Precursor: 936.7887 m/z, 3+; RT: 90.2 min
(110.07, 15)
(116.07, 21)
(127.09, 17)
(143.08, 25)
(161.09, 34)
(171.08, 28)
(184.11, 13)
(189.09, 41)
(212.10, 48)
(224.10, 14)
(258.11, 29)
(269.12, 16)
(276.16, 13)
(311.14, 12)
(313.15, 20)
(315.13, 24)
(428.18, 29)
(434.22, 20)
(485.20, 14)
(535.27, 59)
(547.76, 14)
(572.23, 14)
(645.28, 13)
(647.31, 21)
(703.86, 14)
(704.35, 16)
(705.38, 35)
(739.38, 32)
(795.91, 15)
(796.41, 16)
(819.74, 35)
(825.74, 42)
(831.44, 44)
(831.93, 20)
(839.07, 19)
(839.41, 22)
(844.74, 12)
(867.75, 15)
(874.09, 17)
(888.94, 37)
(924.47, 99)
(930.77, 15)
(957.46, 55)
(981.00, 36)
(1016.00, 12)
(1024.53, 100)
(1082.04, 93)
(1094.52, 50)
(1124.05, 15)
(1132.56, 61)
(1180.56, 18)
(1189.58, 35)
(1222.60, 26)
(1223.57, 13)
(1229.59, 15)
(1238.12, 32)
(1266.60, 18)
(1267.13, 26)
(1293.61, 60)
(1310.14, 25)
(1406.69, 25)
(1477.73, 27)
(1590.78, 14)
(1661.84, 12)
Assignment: STSGPNTDSLADALAIAQHHDAVTGTEK with an M+1 precursor, confident, 99%
Molecular formula: C116H187N35O46
Monoisotopic mass: 2806.3369 Da
Bond coverage: 22 of 27
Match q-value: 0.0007
From protein: alpha-mannosidase (RchiOBHm_Chr2g0176481, A0A2P6S6P6)
Protein positions: 391-418
Observed mass: 2807.344 Da (M+1 peak)
Order not shown by the fragments: S1-T2, H20-D21, A22-V23, G25-T26, E27-K28
Matched peaks:
mz,ion
110.07,H immonium
161.09,a2
171.08,b2-H2O
184.11,int PN-CO
189.09,b2
212.10,int PN
258.11,b3-H2O
269.12,int GPN
276.16,y2
313.15,int PNT
315.13,b4-H2O
428.18,int PNTD
434.22,y4
535.27,y5
547.76,y10^2
645.28,b7
647.31,y12^2
703.86,y13^2
704.35,y13^2 isotope
705.38,y7
739.38,y14^2
795.91,y15^2
796.41,y15^2 isotope
831.44,y16^2
844.74,y25^3
888.94,y17^2
924.47,y18^2
930.77,precursor-NH3^3
957.46,y9
981.00,y19^2
1016.00,y20-NH3^2
1024.53,y20^2
1082.04,y21^2
1094.52,y10
1124.05,y22-NH3^2
1132.56,y22^2
1180.56,y23-H2O^2
1189.58,y23^2
1222.60,y11
1229.59,y24-NH3^2
1238.12,y24^2
1266.60,b26^2
1293.61,y12
1310.14,y26^2
1406.69,y13
1477.73,y14
1661.84,y16

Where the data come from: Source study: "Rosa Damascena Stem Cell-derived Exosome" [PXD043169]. The material is from Rosa x damascena. The sample: material: stem cell-derived exosome; extract: SDS-PAGE in-gel tryptic digest. Proteins were proteolysed with trypsin. Tandem mass spectra were obtained on Q Exactive.